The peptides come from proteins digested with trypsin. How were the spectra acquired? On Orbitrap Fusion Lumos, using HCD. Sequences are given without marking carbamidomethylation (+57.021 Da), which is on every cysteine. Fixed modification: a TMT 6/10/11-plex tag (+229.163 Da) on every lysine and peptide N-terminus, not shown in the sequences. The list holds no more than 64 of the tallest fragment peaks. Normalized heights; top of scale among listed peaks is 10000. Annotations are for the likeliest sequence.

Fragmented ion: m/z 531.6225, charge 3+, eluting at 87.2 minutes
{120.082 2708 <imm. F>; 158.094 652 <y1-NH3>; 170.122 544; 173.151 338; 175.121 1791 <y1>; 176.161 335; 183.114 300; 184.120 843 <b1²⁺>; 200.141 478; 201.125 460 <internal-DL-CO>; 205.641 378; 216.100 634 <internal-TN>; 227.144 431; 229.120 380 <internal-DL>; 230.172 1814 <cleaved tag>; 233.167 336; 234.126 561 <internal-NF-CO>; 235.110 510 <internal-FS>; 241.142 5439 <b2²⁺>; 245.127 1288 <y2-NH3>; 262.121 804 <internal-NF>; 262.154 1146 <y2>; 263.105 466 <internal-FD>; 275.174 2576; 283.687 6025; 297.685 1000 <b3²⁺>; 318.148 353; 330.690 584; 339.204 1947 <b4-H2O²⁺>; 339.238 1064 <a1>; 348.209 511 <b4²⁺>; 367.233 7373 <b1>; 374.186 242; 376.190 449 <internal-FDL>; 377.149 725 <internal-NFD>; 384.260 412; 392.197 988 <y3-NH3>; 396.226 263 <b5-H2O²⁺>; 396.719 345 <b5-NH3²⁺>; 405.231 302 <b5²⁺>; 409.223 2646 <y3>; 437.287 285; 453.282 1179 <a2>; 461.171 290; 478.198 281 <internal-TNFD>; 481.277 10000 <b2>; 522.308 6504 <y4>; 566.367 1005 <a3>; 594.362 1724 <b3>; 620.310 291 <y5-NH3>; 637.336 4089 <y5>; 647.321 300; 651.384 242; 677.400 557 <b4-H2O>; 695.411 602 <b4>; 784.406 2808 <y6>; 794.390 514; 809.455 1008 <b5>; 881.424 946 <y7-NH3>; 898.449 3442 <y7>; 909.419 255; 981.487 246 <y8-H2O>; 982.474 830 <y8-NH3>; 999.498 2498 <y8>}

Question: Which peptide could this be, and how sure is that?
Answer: HNITNFDLFSR (confident, 99%)

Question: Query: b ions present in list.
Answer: b1, b2, b3, b4 and b5.

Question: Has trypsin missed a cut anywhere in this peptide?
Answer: It has none.

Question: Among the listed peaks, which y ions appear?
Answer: y1, y2, y3, y4, y5, y6, y7 and y8.